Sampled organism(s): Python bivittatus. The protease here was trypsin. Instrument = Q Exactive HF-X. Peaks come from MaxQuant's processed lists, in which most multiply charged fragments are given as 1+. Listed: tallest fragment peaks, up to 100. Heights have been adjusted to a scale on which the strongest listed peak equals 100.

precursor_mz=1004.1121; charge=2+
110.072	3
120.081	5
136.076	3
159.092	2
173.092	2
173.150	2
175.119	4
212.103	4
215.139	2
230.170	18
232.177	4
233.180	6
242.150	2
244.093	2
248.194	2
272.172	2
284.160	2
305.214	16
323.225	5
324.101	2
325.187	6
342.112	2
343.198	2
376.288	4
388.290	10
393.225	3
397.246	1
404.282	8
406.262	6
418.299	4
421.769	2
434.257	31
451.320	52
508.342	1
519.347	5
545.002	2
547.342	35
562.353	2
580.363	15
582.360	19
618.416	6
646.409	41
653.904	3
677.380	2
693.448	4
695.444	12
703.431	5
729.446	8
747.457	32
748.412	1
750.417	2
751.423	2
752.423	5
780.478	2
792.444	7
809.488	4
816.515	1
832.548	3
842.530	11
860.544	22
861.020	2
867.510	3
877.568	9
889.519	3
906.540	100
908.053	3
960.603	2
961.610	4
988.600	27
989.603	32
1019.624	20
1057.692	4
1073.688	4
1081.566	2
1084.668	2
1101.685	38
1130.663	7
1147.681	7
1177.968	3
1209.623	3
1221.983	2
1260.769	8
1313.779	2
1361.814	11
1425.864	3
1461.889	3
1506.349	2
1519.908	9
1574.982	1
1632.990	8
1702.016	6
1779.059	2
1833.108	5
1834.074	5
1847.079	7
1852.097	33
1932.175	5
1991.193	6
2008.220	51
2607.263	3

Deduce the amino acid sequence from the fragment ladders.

Precursor at m/z 1004.1121 and 2+, hence neutral mass 2006.210 Da.

y series, C-terminal residue first, counted from water plus a proton (19.018):
y1 451.320: +432.302 = K(+304.21)
y2 582.360: +131.040 = M
y3 695.444: +113.084 = L/I
y4 809.488: +114.044 = N
y5 906.540: +97.052 = P
y6 1019.624: +113.084 = L/I
y7 1147.681: +128.057 = Q
y8 1260.769: +113.088 = L/I
y9 1361.814: +101.045 = T
Gap from the last y ion to MH+: 645.40 = a gap, not read here

b ions, from the N-terminus, starting at a proton (1.007):
b1 434.257: +433.250 = E with the terminal +304.21
b2 547.342: +113.085 = L/I
b3 646.409: +99.067 = V
b4 747.457: +101.048 = T
b5 860.544: +113.087 = L/I
b6 988.600: +128.056 = Q
b7 1101.685: +113.085 = L/I
b? 1425.864: +324.179 = a gap, not read here
Beyond the last b ion, up to the whole peptide (MH+, less water): 563.34 = a gap that fits K(+304.21) + M (order open)

Assigned peptide (tmtpro)-ELVTLQLPNLMK(tmtpro), theoretical mass 2006.210 Da. The masses do not tell L from I, so that choice is not read from the ladders.

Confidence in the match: almost certain, 99%
Peak identities:
212.10 → internal PN
215.14 → internal TL
242.15 → internal LQ
305.21 → tag ion
325.19 → internal LPN
343.20 → internal TLQ
406.26 → a1
434.26 → b1
451.32 → y1
519.35 → a2
547.34 → b2
582.36 → y2
618.42 → a3
646.41 → b3
695.44 → y3
729.45 → b4-H2O
747.46 → b4
809.49 → y4
832.55 → a5
842.53 → b5-H2O
860.54 → b5
889.52 → y5-NH3
906.54 → y5
960.60 → a6
988.60 → b6
989.60 → b6 iso1
1019.62 → y6
1073.69 → a7
1101.69 → b7
1130.66 → y7-NH3
1147.68 → y7
1260.77 → y8
1361.81 → y9
1425.86 → b10